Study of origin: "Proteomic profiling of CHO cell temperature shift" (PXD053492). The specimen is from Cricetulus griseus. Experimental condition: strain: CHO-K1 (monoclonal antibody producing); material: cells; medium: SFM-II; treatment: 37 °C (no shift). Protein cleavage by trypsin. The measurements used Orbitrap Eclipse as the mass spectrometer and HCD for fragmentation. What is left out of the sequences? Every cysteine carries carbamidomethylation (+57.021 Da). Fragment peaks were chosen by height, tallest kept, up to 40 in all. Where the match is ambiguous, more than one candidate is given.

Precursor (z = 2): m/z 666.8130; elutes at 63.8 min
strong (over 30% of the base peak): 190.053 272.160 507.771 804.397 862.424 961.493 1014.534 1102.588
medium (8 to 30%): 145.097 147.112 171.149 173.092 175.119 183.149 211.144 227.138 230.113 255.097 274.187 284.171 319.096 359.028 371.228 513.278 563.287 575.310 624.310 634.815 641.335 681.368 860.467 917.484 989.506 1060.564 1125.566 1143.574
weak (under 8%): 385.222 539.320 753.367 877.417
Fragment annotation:
  147.112 y1+
  284.171 y2+
  385.222 y3+
  513.278 y4+
  641.335 y5+
  804.397 y6+
  917.484 y7+
  1014.534 y8+
  507.771 y8++
  1143.574 y9+
  190.053 b1+
  319.096 b2+
  624.310 y5-NH3+
  1125.566 y9-H2O+
  563.287 y9-H2O++
  255.097 b2-CH4SO+
  634.815 parent-CH4SO++
  183.149 internal PL-CO
  211.144 internal PL
  230.113 internal QT
Matches:
1. [Acetyl]-M[Oxidation]EPLYQQTHK [0.99]
Mods: acetylation on the N-terminus and oxidation on M1 | Explained intensity: 59% | Bonds covered: 9 of 9 | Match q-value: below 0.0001 | Taxon: Cricetulus griseus | Order taken from the database: none
Likely interfering peptide: TAVVVGTVTDDVR, 2+, precursor 666.36. Ions: b2+ 173.092, y1+ 175.119, b3+ 272.160, y2+ 274.187, b4+ 371.228, y8+ 862.424, y9+ 961.493, y10+ 1060.564